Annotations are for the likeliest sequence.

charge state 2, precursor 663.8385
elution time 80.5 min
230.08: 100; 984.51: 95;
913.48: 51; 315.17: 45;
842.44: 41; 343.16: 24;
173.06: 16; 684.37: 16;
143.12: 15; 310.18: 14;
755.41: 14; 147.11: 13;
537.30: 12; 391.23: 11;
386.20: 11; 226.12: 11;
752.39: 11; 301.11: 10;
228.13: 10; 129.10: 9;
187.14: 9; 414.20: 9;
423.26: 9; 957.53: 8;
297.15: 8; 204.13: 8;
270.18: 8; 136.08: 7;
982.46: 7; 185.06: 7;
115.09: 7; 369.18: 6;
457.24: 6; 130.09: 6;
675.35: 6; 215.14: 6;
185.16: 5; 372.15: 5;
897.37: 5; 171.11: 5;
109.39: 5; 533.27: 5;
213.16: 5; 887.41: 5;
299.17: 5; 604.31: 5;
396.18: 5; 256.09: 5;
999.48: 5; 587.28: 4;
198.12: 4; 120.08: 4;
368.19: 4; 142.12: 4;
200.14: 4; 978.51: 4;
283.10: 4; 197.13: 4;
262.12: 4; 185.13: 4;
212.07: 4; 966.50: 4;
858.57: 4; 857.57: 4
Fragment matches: y1 +K = 147.11 | y2 +Y = 310.18 | y3 +L = 423.26 | y4 +N = 537.30 | y5 +F = 684.37 | y6 +A = 755.41 | y7 +S = 842.44 | y8 +A = 913.48 | y8++ = 457.24 | y9 +A = 984.51 | b2 +DG = 173.06 | b3 +G = 230.08 | b4 +I = 343.16 | b5 +A = 414.20 | y1-H2O = 129.10 | y1-NH3 = 130.09 | y9-H2O = 966.50 | b3-H2O = 212.07 | b5-H2O = 396.18 | b11-H2O = 999.48 | a4 = 315.17 | a5 = 386.20 | internal-GI-CO = 143.12 | internal-GI = 171.11 | internal-IA = 185.13 | internal-NL-CO = 200.14 | internal-NL = 228.13 | internal-FN = 262.12 | internal-GGIA = 299.17 | imm. F = 120.08 | imm. Y = 136.08
Suggested sequence: DGGIAASAFNLYK
ID confidence: 99%
Competing matches: none in contention
Chemical formula: C60H91N15O19
Theoretical neutral mass: 1325.6616 Da
Matched intensity: 73%
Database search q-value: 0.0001
Protein's organism: Marchantia polymorpha
Order not shown by the fragments: D1-G2

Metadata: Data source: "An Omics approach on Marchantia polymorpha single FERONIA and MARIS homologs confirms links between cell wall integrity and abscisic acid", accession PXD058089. Organism: Marchantia polymorpha. Experimental condition: run type: fraction series; material: thallus with rhizoids; pooled conditions: Tak-1, Tak-2, Mpfer-1, Mpmri-1; extract: strong cation exchange fractionation; fraction: SCX fraction 5. Enzymatic digestion was performed using trypsin. The peptide ions were fragmented by HCD; the mass spectrometer was Q Exactive Plus.